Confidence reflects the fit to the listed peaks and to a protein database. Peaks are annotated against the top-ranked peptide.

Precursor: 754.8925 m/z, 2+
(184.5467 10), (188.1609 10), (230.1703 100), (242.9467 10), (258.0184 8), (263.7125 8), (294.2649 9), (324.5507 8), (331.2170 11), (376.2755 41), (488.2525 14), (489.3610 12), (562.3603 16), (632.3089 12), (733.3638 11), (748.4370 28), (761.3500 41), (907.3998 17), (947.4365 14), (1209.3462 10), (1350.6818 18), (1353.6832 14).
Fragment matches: {"376.2755": "y1", "562.3603": "y2", "748.4370": "y3", "488.2525": "b2", "632.3089": "b4", "761.3500": "b5", "947.4365": "b6", "331.2170": "a1", "230.1703": "intact tag"}
Putative IDs:
* [+229.1629]-EESGEWWK[+229.1629], high, 99%
Chemical formula: C64[13C]8H103N13[15N]2O20 | Theoretical neutral mass: 1507.7713 Da | Precursor error: -0.6 ppm | Bonds covered: 5 of 7 | Protein match: Tyrosine-protein kinase HCK (HCK, P08631) | Position in protein: 109-116 | Observed mass: 1507.770 Da | Cleavage: one end was not made by the enzyme

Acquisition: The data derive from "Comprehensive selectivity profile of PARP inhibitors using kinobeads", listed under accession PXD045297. Sample source (organism): Homo sapiens. The sample: material: lysate mix of HEK293, K-562, HepG2 cells and placenta; method: kinobeads pull-down, TMT labelled. Proteolytic enzyme: trypsin.